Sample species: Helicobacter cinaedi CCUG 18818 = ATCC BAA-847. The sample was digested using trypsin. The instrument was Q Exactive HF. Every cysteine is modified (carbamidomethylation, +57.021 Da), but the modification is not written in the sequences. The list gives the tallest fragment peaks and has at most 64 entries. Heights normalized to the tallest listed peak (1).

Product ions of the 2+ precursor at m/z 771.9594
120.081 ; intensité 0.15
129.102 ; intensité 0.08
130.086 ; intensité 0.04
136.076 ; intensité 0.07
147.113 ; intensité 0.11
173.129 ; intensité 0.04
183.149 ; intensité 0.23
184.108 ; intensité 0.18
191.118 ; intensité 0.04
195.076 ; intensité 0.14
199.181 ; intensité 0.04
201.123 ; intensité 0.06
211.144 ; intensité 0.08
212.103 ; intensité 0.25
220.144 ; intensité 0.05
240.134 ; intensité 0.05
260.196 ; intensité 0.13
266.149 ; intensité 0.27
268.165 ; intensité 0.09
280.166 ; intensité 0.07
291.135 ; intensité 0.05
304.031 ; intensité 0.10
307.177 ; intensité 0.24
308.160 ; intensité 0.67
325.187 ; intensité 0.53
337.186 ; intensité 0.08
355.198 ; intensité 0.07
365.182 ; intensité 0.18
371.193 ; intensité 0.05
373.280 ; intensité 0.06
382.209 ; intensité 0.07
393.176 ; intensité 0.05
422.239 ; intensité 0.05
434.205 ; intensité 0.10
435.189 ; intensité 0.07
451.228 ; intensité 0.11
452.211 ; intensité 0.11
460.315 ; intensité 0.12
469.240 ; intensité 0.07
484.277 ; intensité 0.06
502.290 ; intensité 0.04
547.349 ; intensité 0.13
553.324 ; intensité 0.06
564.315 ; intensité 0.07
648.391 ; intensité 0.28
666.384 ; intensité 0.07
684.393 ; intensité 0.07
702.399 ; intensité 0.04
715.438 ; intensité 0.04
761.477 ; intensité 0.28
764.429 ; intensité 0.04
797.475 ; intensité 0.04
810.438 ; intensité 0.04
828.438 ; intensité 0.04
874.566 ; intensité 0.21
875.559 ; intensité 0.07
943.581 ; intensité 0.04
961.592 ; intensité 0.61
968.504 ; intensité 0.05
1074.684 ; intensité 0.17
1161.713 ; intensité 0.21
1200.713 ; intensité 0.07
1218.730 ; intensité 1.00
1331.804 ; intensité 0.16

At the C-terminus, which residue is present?
Lysine (K).

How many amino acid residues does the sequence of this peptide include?
15 residues in total.

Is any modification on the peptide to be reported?
Negative.

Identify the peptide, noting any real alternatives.
- NPIGSISLLTSSLLK	99%

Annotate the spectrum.
129.102 y1-H2O; 130.086 y1-NH3; 147.113 y1; 173.129 int. SI-CO; 183.149 int. PI-CO; 184.108 a2; 195.076 b2-NH3; 201.123 int. SI; 211.144 int. PI; 212.103 b2; 260.196 y2; 268.165 int. PIG; 307.177 b3-H2O; 308.160 b3-NH3; 325.187 b3; 355.198 int. PIGS; 365.182 b4-NH3; 373.280 y3; 382.209 b4; 451.228 b5-H2O; 452.211 b5-NH3; 460.315 y4; 469.240 b5; 547.349 y5; 564.315 b6-H2O; 648.391 y6; 761.477 y7; 764.429 b8-H2O; 874.566 y8; 943.581 y9-H2O; 961.592 y9; 1074.684 y10; 1161.713 y11; 1200.713 y12-H2O; 1218.730 y12; 1331.804 y13

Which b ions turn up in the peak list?
b2, b3, b4 and b5.

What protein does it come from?
histidine kinase (HCBAA847_0684, A0AAI8MI53), residues 152 to 166.